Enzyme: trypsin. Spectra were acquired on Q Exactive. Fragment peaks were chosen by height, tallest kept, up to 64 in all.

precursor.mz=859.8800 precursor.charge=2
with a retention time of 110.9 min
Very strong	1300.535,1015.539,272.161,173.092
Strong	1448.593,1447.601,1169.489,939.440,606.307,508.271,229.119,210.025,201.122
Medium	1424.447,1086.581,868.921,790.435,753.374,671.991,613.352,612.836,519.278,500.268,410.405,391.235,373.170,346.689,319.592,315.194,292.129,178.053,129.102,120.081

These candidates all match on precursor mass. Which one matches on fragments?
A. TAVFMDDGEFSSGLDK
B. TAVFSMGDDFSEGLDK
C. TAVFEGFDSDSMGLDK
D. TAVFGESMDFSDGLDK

Final answer: A, TAVFMDDGEFSSGLDK.

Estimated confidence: 99%
Interpreted peaks: 173.092 -> b2, 272.161 -> b3, 1300.535 -> y12, 1169.489 -> y11, 1448.593 -> y13 13C, 1447.601 -> y13, 606.307 -> y6, 939.440 -> y9, 373.170 -> int. SGLD, 120.081 -> imm. F, 129.102 -> y1-H2O, 519.278 -> y5, 753.374 -> y7
Probable second peptide in the scan: VETGIIKPGM(ox)VVTFAPQNVTTEVK [z=3] - 229.119 -> b2, 500.268 -> b5, 613.352 -> b6, 790.435 -> y7, 1015.539 -> y9, 1086.581 -> y10